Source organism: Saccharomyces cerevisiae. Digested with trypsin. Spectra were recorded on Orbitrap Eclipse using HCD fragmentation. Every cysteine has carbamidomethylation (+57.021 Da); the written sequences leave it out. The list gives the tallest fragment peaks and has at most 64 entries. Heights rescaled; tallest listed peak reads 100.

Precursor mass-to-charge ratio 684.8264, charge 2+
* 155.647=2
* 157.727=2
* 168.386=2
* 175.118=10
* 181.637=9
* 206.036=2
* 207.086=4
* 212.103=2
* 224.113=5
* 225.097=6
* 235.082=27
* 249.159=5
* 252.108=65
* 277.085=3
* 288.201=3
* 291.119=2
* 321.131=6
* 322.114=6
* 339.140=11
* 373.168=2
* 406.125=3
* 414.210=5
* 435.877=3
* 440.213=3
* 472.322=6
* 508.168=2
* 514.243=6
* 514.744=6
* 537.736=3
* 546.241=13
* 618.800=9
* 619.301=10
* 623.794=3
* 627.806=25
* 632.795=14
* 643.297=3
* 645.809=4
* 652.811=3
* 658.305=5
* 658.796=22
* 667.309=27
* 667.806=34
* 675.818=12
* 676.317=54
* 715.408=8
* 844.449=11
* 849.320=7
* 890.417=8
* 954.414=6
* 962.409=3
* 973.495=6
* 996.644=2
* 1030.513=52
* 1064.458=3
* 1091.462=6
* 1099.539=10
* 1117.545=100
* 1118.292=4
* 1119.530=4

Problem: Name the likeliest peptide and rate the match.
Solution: NHSGEENEALLR
Chance of being right: 0.99
Other contenders: nothing close

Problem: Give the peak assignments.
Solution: 175.118 y1 +R, 288.201 y2 +L, 472.322 y4 +AL, 715.408 y6 +NE, 844.449 y7 +E, 973.495 y8 +E, 1030.513 y9 +G, 1117.545 y10 +S, 627.806 y11++ +H, 252.108 b2 +NH, 339.140 b3 +S, 1099.539 y10-H2O, 618.800 y11-H2O++, 235.082 b2-NH3, 321.131 b3-H2O, 322.114 b3-NH3, 224.113 a2, 675.818 precursor-H2O++, 676.317 precursor-NH3++, 207.086 int HS-H2O, 225.097 int HS, 619.301 y11-H2O++ M+1

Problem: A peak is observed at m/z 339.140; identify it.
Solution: m/z: 339.140 | Ion: b3 | Description: the first 3 residues (NHS), charge 1+

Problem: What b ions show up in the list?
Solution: b2 and b3.

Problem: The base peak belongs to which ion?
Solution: m/z 1117.545 is identified as y10, representing the last 10 residues (SGEENEALLR), charge 1+.

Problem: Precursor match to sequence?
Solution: -3.4 ppm, based on a calculated m/z of 684.8288.